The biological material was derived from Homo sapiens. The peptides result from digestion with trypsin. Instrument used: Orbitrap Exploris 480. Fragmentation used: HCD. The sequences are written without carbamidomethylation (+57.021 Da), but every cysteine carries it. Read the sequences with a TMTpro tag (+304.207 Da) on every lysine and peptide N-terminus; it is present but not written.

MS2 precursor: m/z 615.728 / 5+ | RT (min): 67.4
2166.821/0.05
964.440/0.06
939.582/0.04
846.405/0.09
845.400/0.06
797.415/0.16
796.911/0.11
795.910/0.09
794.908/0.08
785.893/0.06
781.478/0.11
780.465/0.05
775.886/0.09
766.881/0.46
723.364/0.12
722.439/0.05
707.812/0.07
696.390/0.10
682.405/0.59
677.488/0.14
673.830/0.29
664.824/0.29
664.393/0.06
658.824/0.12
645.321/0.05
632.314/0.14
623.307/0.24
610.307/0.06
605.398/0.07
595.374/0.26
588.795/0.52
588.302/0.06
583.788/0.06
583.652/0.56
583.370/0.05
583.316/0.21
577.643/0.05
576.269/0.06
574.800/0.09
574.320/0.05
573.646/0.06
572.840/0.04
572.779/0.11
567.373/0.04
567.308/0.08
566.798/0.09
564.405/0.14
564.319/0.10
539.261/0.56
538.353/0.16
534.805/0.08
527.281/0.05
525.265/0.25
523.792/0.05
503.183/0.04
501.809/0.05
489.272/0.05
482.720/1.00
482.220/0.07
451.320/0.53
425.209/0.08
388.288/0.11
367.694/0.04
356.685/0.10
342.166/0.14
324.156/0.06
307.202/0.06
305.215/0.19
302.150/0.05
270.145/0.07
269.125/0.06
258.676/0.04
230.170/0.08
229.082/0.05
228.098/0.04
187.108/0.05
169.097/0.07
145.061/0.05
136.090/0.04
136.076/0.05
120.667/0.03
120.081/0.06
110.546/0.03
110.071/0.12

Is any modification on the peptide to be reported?
Modifications to report: none.

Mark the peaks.
immonium H = 110.071, immonium Y = 136.076, internal SG = 145.061, internal VS-H2O = 169.097, internal VS = 187.108, tag ion = 305.215, b3(2+) = 367.694, b4(2+) = 425.209, y1 = 451.320, b5(2+) = 482.720, y2 = 538.353, b6(2+) = 539.261, b7(2+) = 588.795, y3 = 595.374, b8-H2O(2+) = 623.307, b8(2+) = 632.314, y4-H2O = 664.393, b9-H2O(2+) = 673.830, y4 = 682.405, b10-H2O(2+) = 723.364, b11-H2O(2+) = 766.881, b11(2+) = 775.886, y5 = 781.478, b5 = 964.440

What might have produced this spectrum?
  YEHDDIVSTVSVLSSGTQAVSGSK, probability 99%

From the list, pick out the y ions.
y1, y2, y3, y4 and y5.

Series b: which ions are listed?
b3, b4, b5, b6, b7, b8 and b11.

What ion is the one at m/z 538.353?
m/z 538.353 is due to y2, that is, the last 2 residues (SK), charge 1+.

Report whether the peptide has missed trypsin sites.
Zero.